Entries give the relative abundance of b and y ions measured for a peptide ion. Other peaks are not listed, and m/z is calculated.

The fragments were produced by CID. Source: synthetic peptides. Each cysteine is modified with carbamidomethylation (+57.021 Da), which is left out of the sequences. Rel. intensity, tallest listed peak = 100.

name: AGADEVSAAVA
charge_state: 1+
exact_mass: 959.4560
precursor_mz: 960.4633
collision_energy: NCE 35
mass: [444.173,543.241,630.273,701.310,772.347,871.416]
rel_int: [1,5,2,10,39,100]
ion: ["b5","b6","b7","b8","b9","b10"]

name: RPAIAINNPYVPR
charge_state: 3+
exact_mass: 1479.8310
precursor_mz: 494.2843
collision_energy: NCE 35
mass: [254.161,255.163,272.172,311.705,316.182,325.198,368.727,371.240,373.203,425.748,430.225,438.282,474.275,486.767,509.319,522.285,534.303,555.806,605.341,622.404,631.356,736.446,745.399,850.489,859.442]
rel_int: [2,2,17,8,100,3,22,18,15,74,12,9,12,3,22,2,23,14,23,22,98,22,11,23,3]
ion: ["b2","b5^2","y2","b6^2","y5^2","b3","b7^2","y3","y6^2","b8^2","y7^2","b4","b9^2","y8^2","b5","y9^2","y4","b10^2","b11^2","b6","y5","b7","y6","b8","y7"]

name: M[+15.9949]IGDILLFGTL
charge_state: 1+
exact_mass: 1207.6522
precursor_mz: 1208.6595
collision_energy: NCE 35
mass: [433.175,437.239,546.259,550.324,659.343,663.408,772.427,776.492,891.519,919.496,948.540,976.517,1077.565]
rel_int: [3,1,5,5,15,5,36,2,6,50,18,23,100]
ion: ["b4","y4","b5","y5","b6","y6","b7","y7","y8","b8","y9","b9","b10"]

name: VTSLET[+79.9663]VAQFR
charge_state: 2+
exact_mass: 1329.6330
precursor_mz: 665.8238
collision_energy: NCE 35
mass: [201.123,288.155,322.187,401.239,450.246,465.708,521.283,522.250,530.282,565.766,616.290,620.352,711.296,801.365,810.365,881.402,930.408,1009.460,1043.492,1130.524,1156.529]
rel_int: [2,2,18,2,33,3,100,20,6,23,55,11,3,13,13,4,11,6,3,9,3]
ion: ["b2","b3","y2","b4","y3","y7^2","y4","y8^2","b5","y9^2","y10^2","y5","b6","y6","b7","b8","y7","b9","y8","y9","b10"]

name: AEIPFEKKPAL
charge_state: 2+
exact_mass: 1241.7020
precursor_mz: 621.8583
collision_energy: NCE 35
mass: [201.087,300.192,314.171,416.750,428.287,465.276,521.818,556.382,685.424,687.335,832.493,929.545,943.525]
rel_int: [6,6,3,3,4,100,58,11,5,3,5,39,7]
ion: ["b2","y3","b3","y7^2","y4","y8^2","y9^2","y5","y6","b6","y7","y8","b8"]

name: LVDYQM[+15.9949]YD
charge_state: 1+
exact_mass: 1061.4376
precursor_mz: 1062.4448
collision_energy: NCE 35
mass: [297.108,328.187,444.144,491.250,572.202,619.309,735.265,766.344,850.292,929.407,949.361]
rel_int: [1,4,12,4,18,20,17,51,18,100,1]
ion: ["y2","b3","y3","b4","y4","b5","y5","b6","y6","b7","y7"]

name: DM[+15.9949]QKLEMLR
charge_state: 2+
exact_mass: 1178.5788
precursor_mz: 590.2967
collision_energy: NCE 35
mass: [175.119,263.070,288.203,316.657,391.128,419.243,459.265,519.223,532.783,548.286,632.307,661.370,761.350,789.465,917.524,1005.474]
rel_int: [6,8,6,3,6,22,6,6,100,33,6,56,11,28,19,19]
ion: ["y1","b2","y2","b5^2","b3","y3","y7^2","b4","y8^2","y4","b5","y5","b6","y6","y7","b8"]

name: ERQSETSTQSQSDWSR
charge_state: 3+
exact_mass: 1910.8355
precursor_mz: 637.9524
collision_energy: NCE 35
mass: [262.151,366.170,389.678,409.686,433.194,448.230,460.209,497.223,501.242,524.239,547.747,563.257,567.755,591.263,630.284,631.784,650.289,675.300,731.332,732.813,778.348,813.853,818.364,825.853,865.380,869.369,891.904,919.412,993.438,1047.470]
rel_int: [21,4,7,4,29,29,11,29,7,71,21,43,50,18,29,11,100,39,32,25,54,4,29,39,86,18,4,21,21,21]
ion: ["y2","b6^2","y6^2","b7^2","y7^2","y3","b8^2","y8^2","b4","b9^2","y9^2","y4","b10^2","y10^2","b5","b11^2","y5","b12^2","b6","b13^2","y6","y14^2","b7","b14^2","y7","b15^2","y15^2","b8","y8","b9"]